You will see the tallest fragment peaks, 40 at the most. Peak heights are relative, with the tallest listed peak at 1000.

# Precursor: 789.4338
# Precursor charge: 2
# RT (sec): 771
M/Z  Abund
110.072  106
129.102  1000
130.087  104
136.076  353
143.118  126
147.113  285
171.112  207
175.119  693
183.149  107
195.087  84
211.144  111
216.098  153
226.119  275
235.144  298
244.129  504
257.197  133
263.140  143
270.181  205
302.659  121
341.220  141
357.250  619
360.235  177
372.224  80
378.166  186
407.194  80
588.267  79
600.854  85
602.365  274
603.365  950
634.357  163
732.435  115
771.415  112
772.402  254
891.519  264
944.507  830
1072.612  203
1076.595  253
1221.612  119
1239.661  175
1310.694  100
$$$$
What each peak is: 147.113 (y1 +K) | 357.250 (y3 +PL) | 732.435 (y6 +VFE) | 944.507 (y8 +PD) | 1072.612 (y9 +K) | 600.854 (y10++ +K) | 263.140 (b2 +VY) | 378.166 (b3 +D) | 634.357 (b5 +KK) | 1221.612 (b10) | 129.102 (y1-H2O) | 130.087 (y1-NH3) | 235.144 (a2) | 372.224 (internal-DKK) | 407.194 (internal-YDK) | 588.267 (internal-PDVFE) | 136.076 (Imm-Y)
Likeliest peptide: VYDKKPDVFEPLK - high
Mods: none
Elemental formula: C75H116N16O21
Mass error: +1.9 ppm
Intensity explained: 46%
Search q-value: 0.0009
Source protein: Carbonic anhydrase (LOC100834303, A0A0Q3GCH7)
Protein positions: 93-105
Organism: Brachypodium distachyon
Observed mass: 1576.853 Da
Termini: one end was not made by the enzyme
Residues whose order the peaks leave open: V1-Y2, P6-D7, V8-E10, P11-L12

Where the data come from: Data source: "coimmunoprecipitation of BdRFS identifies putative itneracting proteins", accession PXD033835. The sample was obtained from Brachypodium distachyon. Sample details: material: leaf; health: healthy; extract: co-immunoprecipitation eluate, in-gel trypsin digest. Digestion enzyme: trypsin. These are HCD spectra acquired on Q Exactive HF.